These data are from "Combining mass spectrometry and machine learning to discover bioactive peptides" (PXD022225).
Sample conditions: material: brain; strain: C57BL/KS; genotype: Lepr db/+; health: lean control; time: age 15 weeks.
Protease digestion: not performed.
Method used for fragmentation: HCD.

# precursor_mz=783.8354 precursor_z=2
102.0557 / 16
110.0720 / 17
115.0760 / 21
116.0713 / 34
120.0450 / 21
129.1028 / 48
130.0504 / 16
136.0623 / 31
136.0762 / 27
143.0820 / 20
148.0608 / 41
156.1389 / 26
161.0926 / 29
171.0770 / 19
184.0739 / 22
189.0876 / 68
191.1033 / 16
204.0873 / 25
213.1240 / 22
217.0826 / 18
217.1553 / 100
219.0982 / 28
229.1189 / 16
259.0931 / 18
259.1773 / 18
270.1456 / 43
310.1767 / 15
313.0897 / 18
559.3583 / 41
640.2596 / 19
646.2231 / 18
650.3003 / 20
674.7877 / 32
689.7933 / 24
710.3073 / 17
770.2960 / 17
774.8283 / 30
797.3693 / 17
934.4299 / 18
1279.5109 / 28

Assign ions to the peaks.
148.0608 y1, 219.0982 y2, 650.3003 y6, 797.3693 y7, 934.4299 y8, 1279.5109 y11, 640.2596 y11^2, 689.7933 y12^2, 189.0876 b2, 770.2960 b7, 674.7877 b12^2, 710.3073 b13^2, 130.0504 y1-18, 171.0770 b2-18, 270.1456 b3-18, 161.0926 a2, 774.8283 prec-18^2, 217.0826 internal TD, 102.0557 imm. E, 110.0720 imm. H

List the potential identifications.
STVDDDHFKSTDAE
Certainty: almost certain, 99%

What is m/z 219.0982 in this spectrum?
The peak at m/z 219.0982 is the ion y2, which here means the last 2 residues (AE), charge 1+.

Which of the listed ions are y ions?
y1, y2, y6, y7, y8, y11 and y12.

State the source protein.
Replication protein A 32 kDa subunit (Rpa2, Q62193), residues 257 to 270.